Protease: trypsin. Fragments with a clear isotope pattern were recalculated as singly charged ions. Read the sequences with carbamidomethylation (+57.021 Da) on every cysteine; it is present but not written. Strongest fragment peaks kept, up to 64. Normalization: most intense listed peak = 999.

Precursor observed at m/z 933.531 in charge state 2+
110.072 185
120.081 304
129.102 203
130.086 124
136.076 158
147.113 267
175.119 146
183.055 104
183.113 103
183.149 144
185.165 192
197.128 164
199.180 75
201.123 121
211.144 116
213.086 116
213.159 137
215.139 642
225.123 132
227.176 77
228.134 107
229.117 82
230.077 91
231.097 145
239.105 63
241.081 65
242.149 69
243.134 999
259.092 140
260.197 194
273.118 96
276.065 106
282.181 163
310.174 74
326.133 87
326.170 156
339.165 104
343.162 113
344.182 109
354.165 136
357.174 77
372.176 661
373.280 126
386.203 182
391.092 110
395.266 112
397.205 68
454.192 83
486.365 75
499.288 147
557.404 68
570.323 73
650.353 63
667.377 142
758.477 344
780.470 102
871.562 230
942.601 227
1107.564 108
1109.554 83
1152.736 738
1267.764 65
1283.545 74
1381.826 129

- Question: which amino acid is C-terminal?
  K (lysine).

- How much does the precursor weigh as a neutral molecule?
  1865.047 Da [(m/z − 1.00728) × 2].

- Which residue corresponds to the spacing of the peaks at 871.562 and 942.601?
  The spacing of 71.039 matches alanine (A), whose residue mass is 71.037.

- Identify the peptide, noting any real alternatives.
  #1 LEELNDPLAISNALILK [0.99]

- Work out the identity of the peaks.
  y1+ (147.113), y2+ (260.197), y3+ (373.280), y4+ (486.365), y5+ (557.404), y7+ (758.477), y8+ (871.562), y9+ (942.601), y11+ (1152.736), y12+ (1267.764), b2+ (243.134), b3+ (372.176), y1-H2O+ (129.102), y1-NH3+ (130.086), b2-H2O+ (225.123), b3-H2O+ (354.165), a2+ (215.139), a3+ (344.182), internal-IS-H2O (183.113), internal-PL-CO (183.149), internal-LI-CO (199.180), internal-IS (201.123), internal-PL (211.144), internal-DP (213.086), internal-LI (227.176), internal-LN (228.134), internal-ND (230.077), internal-EE-CO (231.097), internal-EE-H2O (241.081), internal-EE (259.092), internal-SNA (273.118), internal-PLA (282.181), internal-DPL (326.170), internal-ELN-H2O (339.165), internal-LND (343.162), internal-ELN (357.174), internal-AISN (386.203), internal-PLAI (395.266), internal-DPLA (397.205)

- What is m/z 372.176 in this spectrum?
  Ion: b3+. m/z: 372.176. Corresponds to the first 3 residues (LEE), charge 1+.